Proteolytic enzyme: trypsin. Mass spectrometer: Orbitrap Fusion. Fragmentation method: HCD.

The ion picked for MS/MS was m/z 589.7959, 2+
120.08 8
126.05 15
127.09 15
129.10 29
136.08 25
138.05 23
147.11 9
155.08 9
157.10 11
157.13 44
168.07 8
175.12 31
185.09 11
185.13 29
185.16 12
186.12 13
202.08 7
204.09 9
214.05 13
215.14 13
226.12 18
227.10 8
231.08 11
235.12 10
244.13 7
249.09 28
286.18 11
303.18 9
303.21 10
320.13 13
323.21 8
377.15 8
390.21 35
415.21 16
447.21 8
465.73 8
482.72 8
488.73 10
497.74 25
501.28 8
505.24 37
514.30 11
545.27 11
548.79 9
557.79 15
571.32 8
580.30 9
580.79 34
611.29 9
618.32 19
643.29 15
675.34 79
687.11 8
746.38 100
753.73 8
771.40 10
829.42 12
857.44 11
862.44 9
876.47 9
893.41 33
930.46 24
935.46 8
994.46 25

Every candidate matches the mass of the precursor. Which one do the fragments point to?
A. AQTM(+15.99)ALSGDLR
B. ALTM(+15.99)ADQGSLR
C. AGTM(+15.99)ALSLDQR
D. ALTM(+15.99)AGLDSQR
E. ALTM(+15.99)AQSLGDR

The answer is D.

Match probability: 0.99
Assignments: 157.13 = a2, 175.12 = y1, 185.13 = b2, 215.14 = internal LT, 231.08 = internal TM(+15.99)-H2O, 249.09 = internal TM(+15.99), 286.18 = b3, 303.18 = y2, 320.13 = internal TM(+15.99)A, 377.15 = internal TM(+15.99)AG, 390.21 = y3, 447.21 = y8^2, 465.73 = y9-CH4SO^2, 488.73 = y9-H2O^2, 497.74 = y9^2, 505.24 = y4, 545.27 = y10-H2O^2, 557.79 = parent-CH4SO^2, 580.79 = parent-H2O^2, 618.32 = y5, 675.34 = y6, 746.38 = y7, 829.42 = y8-CH4SO, 893.41 = y8, 930.46 = y9-CH4SO, 994.46 = y9